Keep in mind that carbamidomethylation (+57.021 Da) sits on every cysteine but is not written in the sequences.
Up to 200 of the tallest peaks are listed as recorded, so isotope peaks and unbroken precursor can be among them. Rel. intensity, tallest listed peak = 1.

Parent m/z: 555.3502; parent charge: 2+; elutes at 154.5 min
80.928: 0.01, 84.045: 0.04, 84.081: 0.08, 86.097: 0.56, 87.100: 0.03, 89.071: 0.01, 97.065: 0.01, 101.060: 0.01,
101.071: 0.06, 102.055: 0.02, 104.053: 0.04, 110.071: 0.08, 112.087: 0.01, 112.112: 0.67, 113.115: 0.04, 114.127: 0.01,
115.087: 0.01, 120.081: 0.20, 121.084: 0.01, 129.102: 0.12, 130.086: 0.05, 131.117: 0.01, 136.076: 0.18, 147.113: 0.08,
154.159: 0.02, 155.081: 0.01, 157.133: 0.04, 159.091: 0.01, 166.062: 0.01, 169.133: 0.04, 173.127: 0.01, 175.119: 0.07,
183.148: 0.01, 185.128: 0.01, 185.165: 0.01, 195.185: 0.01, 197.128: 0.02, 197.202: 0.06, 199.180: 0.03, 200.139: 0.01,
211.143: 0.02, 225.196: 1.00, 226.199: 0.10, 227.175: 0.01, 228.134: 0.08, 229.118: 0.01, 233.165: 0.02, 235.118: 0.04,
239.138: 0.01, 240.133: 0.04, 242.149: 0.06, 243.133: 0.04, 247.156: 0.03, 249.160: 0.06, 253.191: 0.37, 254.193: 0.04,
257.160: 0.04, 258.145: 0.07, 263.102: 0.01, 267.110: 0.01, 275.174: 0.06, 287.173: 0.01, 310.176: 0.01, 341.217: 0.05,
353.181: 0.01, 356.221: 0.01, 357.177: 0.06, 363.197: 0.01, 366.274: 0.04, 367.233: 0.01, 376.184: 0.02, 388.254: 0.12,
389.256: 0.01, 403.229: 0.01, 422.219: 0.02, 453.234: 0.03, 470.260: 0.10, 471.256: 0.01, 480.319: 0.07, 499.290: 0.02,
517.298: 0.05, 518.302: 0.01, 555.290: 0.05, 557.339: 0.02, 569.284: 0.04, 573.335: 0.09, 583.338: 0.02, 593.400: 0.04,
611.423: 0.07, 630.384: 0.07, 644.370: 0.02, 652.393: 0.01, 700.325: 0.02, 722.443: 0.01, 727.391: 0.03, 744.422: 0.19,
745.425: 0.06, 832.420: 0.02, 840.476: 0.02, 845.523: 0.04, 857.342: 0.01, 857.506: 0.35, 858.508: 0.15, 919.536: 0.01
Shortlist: {"[+26.0157]-LLLNLELQK": "85%"}
Modifications: an acetaldehyde adduct on the N-terminus
Monoisotopic mass: 1108.6856 Da
Error: +0.2 ppm
Explained intensity: 74%
Backbone bonds with an ion: 7 of 8
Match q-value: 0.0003
From protein: Spectrin beta chain (Sptbn2, Q68FG2)
Observed mass: 1108.686 Da
Ions assigned:
84.045 → E-H2O immonium
84.081 → K-NH3 immonium
86.097 → L/I immonium
87.100 → L/I immonium+i
101.071 → Q immonium
102.055 → E immonium
112.112 → a1
113.115 → a1+i
129.102 → y1-H2O
130.086 → y1-NH3
147.113 → y1
199.180 → int. LL-CO
200.139 → int. LN-CO
225.196 → a2
226.199 → a2+i
227.175 → int. LL
228.134 → int. LN
242.149 → int. LQ
243.133 → int. LE
253.191 → b2
254.193 → b2+i
257.160 → y2-H2O
258.145 → y2-NH3
275.174 → y2
341.217 → int. LLN
357.177 → int. NLE
366.274 → b3
388.254 → y3
389.256 → y3+i
470.260 → int. LNLE
480.319 → b4
499.290 → y4-H2O
517.298 → y4
518.302 → y4+i
593.400 → b5
630.384 → y5
722.443 → b6
727.391 → y6-NH3
744.422 → y6
745.425 → y6+i
840.476 → y7-NH3
857.506 → y7
858.508 → y7+i

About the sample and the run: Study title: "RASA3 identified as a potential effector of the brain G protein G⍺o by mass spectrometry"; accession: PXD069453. The sample material stems from Mus musculus. Protease: trypsin. Spectra were acquired on Q Exactive Plus.